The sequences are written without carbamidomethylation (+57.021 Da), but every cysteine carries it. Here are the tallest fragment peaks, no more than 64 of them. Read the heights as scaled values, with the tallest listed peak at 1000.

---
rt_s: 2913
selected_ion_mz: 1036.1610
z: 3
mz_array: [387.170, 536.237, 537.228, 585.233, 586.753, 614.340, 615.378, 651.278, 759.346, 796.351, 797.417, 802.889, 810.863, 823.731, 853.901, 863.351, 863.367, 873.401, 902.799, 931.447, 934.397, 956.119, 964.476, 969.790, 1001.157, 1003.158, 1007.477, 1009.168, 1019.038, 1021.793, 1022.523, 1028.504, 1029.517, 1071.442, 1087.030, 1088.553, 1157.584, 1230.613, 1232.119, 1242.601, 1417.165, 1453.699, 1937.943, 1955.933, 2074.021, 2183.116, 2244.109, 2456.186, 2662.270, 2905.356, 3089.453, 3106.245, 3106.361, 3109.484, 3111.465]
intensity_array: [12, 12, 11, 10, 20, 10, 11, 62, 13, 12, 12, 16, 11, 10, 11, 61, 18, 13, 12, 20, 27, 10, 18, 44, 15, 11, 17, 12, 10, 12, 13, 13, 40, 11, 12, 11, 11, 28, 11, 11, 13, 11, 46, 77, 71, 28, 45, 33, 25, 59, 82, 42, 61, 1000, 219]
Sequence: SNPFSDFEKVPLAGNAFITHAPDNCTEK (0.90)
Elemental formula: C137H204N36O45S
Calculated mass: 3105.4502 Da
Precursor error: +3.5 ppm
Explained intensity: 21%
Bonds covered: 10 of 27
Protein: DUF3472 domain-containing protein (D1632_14290, A0A3M7LB49)
Protein positions: 56-83
Protein's organism: Chryseobacterium nematophagum
Measured neutral mass: 3105.461 Da
Matched peaks:
| m/z | ion |
|---|---|
| 536.24 | y9(2+) |
| 537.23 | y4 |
| 586.75 | y10(2+) |
| 651.28 | y5 |
| 863.35 | y7 |
| 873.40 | y16(2+) |
| 934.40 | y8 |
| 1071.44 | y9 |
| 1087.03 | b20(2+) |
| 1937.94 | y18-H2O |
| 1955.93 | y18 |
| 2183.12 | y20 |
| 2244.11 | b21 |
| 2456.19 | b23 |
| 2905.36 | y26 |

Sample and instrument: organism=Chryseobacterium nematophagum. Sample conditions: material: culture supernatant (secreted proteins); genotype: wild type; time: overnight culture; extract: TCA precipitation. Protein cleavage by trypsin. MS/MS acquired on timsTOF HT.